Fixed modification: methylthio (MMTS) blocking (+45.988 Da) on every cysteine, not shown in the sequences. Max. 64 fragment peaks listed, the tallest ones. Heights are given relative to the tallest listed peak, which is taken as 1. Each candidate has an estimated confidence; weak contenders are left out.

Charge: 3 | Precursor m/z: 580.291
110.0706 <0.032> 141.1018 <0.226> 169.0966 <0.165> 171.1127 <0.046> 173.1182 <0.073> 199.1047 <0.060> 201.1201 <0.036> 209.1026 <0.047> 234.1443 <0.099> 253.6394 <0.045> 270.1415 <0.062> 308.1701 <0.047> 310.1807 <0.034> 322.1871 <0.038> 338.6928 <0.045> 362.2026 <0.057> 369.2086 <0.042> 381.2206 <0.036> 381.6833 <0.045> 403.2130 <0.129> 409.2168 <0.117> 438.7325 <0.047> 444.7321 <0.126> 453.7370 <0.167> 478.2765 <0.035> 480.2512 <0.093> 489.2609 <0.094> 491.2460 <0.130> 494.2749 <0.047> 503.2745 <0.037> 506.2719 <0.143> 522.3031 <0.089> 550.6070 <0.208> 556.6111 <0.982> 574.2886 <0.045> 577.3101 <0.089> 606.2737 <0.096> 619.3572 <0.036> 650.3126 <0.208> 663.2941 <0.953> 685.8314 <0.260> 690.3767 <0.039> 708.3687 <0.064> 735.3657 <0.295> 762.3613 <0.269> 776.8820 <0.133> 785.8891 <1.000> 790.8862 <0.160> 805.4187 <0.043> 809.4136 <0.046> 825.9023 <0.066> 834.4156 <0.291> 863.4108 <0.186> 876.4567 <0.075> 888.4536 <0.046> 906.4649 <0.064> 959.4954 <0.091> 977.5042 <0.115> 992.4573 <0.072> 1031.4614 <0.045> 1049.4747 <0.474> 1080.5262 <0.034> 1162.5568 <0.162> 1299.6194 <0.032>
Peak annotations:
  234.1443 y2 +SK
  362.2026 y3 +Q
  491.2460 y4 +E
  606.2737 y5 +D
  663.2941 y6 +G
  762.3613 y7 +V
  381.6833 y7²⁺
  863.4108 y8 +T
  992.4573 y9 +E
  1049.4747 y10 +G
  1162.5568 y11 +I
  1299.6194 y12 +H
  650.3126 y12²⁺
  685.8314 y13²⁺ +A
  735.3657 y14²⁺ +V
  785.8891 y15²⁺ +T
  834.4156 y16²⁺ +P
  556.6111 y16³⁺
  169.0966 b2 +AP
  270.1415 b3 +T
  577.3101 b6 +VAH
  876.4567 b9 +IGE
  438.7325 b9²⁺
  977.5042 b10 +T
  489.2609 b10²⁺
  1031.4614 y10-H2O
  776.8820 y15-H2O²⁺
  825.9023 y16-NH3²⁺
  959.4954 b10-H2O
  480.2512 b10-H2O²⁺
  141.1018 a2
  574.2886 p-H2O³⁺
  171.1127 VA internal
  209.1026 AH internal
  308.1701 VAH internal
  322.1871 AHI internal
  409.2168 TVAH internal
  506.2719 PTVAH internal
  619.3572 PTVAHI internal
  110.0706 immonium H
Interpretation: APTVAHIGETVGDEQSK (very high)
Molecular formula: C73H119N21O28; Share of listed intensity explained: 81%; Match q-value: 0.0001; Source protein: Uncharacterized protein (POCTA_138.1.T0090058, A0A8S1SCR8); Position in protein: 1791-1807; Measured neutral mass: 1737.851 Da

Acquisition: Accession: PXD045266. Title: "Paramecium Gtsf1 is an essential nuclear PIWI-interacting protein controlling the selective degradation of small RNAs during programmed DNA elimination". The material is from Paramecium triaurelia. Conditions of this sample: strain: 51; material: whole cells; time: about 1.5 h before onset of autogamy; extract: anti-FLAG immunoprecipitation. Proteolysis was carried out with trypsin. Data acquired on LTQ Orbitrap Elite.